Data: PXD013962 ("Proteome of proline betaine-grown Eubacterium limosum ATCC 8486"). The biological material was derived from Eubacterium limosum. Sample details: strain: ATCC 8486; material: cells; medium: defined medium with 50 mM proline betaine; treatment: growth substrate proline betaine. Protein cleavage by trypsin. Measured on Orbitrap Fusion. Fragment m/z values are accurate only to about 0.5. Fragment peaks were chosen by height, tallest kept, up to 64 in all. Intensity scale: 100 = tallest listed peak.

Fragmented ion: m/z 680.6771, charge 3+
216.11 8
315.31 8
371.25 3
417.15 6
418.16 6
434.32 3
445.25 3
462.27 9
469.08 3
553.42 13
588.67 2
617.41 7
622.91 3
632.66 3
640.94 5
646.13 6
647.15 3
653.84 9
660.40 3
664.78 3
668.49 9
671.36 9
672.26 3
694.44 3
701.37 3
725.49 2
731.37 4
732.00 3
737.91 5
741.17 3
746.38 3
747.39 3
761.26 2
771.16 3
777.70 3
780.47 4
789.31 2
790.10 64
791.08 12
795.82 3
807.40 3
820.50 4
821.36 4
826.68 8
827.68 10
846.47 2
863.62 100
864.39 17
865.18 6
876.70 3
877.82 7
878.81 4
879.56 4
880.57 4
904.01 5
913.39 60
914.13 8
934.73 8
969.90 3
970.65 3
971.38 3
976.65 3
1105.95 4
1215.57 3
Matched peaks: 216.11 (b2); 315.31 (b3); 371.25 (y3-H2O); 445.25 (b4-NH3); 462.27 (b4); 553.42 (y9++); 617.41 (y10++); 660.40 (b6-H2O); 746.38 (y12++); 780.47 (y6); 790.10 (y13++); 807.40 (b7); 863.62 (y14++); 913.39 (y15++)
Putative peptide: TNVFSEEKPEVLDYIEK (99%)
Precursor mass error: -0.2 ppm | Bond coverage: 7 of 16 | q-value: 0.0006 | Protein's organism: Eubacterium limosum